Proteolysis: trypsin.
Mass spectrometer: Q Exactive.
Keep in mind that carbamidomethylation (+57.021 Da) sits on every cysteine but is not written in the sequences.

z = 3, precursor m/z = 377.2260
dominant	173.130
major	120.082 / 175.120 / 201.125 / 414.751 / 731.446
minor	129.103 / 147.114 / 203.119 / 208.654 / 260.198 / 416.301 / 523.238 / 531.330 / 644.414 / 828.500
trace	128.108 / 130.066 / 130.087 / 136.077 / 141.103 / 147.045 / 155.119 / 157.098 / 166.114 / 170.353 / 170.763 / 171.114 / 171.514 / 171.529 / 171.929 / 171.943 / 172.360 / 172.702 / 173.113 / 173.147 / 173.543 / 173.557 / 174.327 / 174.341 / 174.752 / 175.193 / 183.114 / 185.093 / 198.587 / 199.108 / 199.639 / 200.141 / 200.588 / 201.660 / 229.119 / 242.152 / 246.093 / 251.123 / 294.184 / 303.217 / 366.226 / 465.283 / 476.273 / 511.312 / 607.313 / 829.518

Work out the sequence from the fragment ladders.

Precursor at m/z 377.2260 and 3+, hence neutral mass 1128.656 Da.

The y ladder begins at 19.018 (water plus a proton) and is read from the C-terminus:
y1 175.120: +156.102 = R
y2 303.217: +128.097 = K
y3 416.301: +113.084 = L/I
y4 531.330: +115.029 = D
y5 644.414: +113.084 = L/I
y6 731.446: +87.032 = S
y7 828.500: +97.054 = P
From the final y ion to the full peptide (MH+): 301.16 = a gap, not read here

So far the sequence reads {301.16}PSLDLKR, with masses in place of the unread parts. Read L as L or I.

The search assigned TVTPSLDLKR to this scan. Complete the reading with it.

301.16 Da is TVT, whose residues add up to 301.164.
Total: 1128.650 Da calculated, 1128.656 Da from the precursor.

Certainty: 99%
Peak labels:
ion	m/z
internal-PS-28	157.098
internal-TP-28	171.114
a2	173.130
y1	175.120
b2-18	183.114
internal-PS	185.093
internal-TP	199.108
y3-17(2+)	200.141
b2	201.125
y3(2+)	208.654
internal-LD	229.119
y2	303.217
y6(2+)	366.226
y7(2+)	414.751
y3	416.301
y8(2+)	465.283
y4	531.330
y5	644.414
y6	731.446
y7	828.500